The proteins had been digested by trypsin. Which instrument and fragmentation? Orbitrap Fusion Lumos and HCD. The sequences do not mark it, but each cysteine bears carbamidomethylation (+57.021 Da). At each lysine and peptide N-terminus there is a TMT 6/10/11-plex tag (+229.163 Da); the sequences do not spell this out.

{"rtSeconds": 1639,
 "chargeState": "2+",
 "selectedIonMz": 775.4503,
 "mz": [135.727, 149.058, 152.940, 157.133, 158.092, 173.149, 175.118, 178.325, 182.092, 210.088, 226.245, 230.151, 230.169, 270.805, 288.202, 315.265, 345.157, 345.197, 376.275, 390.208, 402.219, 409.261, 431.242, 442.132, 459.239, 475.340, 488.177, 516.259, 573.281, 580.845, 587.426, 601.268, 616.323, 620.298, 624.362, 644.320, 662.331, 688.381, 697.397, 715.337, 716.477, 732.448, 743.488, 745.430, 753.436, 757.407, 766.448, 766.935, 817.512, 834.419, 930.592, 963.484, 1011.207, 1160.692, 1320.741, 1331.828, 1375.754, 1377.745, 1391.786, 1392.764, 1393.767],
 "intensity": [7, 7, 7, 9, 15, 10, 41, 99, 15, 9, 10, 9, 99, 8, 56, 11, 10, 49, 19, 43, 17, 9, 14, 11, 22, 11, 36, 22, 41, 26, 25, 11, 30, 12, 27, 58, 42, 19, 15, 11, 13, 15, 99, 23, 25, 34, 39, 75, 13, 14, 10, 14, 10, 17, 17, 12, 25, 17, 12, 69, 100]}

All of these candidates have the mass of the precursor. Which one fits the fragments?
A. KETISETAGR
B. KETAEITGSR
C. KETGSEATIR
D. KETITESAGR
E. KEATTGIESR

D - KETITESAGR.

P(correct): 99%
Assigned peaks: 175.118 y(1), 390.208 y(4), 620.298 y(6), 834.419 y(8), 963.484 y(9), 587.426 b(1), 716.477 b(2), 817.512 b(3), 930.592 b(4), 1160.692 b(6), 580.845 b(6)^2, 624.362 b(7)^2, 1375.754 b(9), 688.381 b(9)^2, 158.092 y(1)-NH3, 766.448 precursor-H2O^2, 766.935 precursor-NH3^2, 230.169 tag ion